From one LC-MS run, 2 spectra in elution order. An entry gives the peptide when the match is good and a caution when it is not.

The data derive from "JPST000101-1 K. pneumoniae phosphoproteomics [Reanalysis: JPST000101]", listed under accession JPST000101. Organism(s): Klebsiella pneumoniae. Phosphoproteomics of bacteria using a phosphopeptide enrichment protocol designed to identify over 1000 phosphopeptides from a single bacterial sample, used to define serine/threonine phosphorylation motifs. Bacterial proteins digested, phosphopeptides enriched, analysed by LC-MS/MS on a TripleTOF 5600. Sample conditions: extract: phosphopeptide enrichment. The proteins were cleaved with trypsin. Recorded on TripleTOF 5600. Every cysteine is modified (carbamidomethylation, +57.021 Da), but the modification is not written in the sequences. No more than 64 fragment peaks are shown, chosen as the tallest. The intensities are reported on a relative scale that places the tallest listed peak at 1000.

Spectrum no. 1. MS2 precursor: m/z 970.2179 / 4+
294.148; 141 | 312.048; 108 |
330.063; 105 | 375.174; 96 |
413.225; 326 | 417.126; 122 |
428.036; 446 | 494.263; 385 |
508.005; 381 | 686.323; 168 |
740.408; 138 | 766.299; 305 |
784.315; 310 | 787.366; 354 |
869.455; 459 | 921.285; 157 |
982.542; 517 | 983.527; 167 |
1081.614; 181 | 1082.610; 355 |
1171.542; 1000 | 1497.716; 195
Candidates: {"RLPELMELVGEDDILILTADHGCDPTWTGTDHTR picked at isotope +1": "probable"}
Theoretical neutral mass: 3875.8458 Da | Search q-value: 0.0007
Identified fragments:
mz,ion
413.225,y3
417.126,internal-GEDD
686.323,y6
740.408,b6
787.366,y7
869.455,b7
982.542,b8
1081.614,b9
1082.610,b9 13C
1171.542,y10
1497.716,b13

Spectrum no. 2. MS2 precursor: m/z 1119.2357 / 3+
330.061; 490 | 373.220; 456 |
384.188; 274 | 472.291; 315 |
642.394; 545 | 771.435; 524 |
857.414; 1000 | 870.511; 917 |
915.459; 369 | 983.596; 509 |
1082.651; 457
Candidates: {"DVLM[Oxidation]EEIIANYHANTQDAEVVLVEGLVPTR picked at isotope +1": "uncertain"}
Identified fragments:
mz,ion
373.220,y3
472.291,y4
642.394,y6
771.435,y7
870.511,y8
983.596,y9
1082.651,y10